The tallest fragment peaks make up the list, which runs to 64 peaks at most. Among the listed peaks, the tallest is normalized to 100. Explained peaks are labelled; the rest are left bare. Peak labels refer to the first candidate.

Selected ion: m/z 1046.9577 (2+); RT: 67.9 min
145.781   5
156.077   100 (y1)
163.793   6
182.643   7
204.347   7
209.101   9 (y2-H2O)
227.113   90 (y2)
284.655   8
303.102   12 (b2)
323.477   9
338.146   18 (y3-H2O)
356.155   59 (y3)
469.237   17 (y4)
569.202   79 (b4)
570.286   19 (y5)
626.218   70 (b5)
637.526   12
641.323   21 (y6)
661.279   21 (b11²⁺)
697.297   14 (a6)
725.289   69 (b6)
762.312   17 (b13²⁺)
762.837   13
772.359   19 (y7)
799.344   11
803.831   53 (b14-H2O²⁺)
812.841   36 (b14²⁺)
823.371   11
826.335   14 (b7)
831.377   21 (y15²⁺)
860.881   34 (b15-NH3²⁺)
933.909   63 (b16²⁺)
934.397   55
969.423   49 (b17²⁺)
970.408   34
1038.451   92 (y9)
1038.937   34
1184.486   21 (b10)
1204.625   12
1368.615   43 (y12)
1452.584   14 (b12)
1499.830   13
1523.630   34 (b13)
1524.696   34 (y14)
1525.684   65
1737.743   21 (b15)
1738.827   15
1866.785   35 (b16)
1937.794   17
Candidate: (+42.01)-MEEHGVTQTEHMATIEAH [99%]
Modified residues: acetylation on the N-terminus
Theoretical neutral mass: 2091.8990 Da
Intensity explained: 78%
Bonds covered: 15 of 17
Residues the ladder does not order: M1-E2, Q8-T9

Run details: The specimen is from Homo sapiens. Experimental condition: strain: K562; treatment: none (nuclear proteome); extract: nuclear extract, FASP digest; method: label-free, SAX fractionation; fraction: SAX pH 5. Fragment ions were generated by HCD.